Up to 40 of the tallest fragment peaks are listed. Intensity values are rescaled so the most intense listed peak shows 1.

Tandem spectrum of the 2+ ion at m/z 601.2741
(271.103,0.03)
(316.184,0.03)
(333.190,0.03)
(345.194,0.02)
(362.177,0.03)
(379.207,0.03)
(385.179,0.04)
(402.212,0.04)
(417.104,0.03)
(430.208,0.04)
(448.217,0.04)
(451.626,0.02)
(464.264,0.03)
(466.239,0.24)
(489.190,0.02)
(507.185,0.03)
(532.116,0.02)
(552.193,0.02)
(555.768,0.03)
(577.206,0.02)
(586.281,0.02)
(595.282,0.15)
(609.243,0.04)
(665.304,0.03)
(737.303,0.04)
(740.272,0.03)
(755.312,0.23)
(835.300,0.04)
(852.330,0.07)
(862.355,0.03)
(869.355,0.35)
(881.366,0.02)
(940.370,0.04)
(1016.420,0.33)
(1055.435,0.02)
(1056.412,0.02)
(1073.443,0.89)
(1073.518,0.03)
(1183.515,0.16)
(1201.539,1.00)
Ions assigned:
379.207  y3
466.239  y4
595.282  y5
755.312  y6
869.355  y7
1016.420  y8
1073.443  y9
333.190  b3
362.177  y3-NH3
737.303  y6-H2O
852.330  y7-NH3
1055.435  y9-H2O
1056.412  y9-NH3
430.208  b4-NH3
862.355  b8-H2O
1201.539  p
Best match: KGFNC(+57.02)ESGFR
Reliability: 99%
Modified residues: carbamidomethylation on C5
Monoisotopic mass: 1200.5346 Da
Mass error: -0.8 ppm
Bond coverage: 7 of 9
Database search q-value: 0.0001
Stretches of unproven order: G8-R10

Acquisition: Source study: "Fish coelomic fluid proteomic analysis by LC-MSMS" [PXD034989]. Proteins were proteolysed with trypsin. Mass spectrometer used: timsTOF Pro.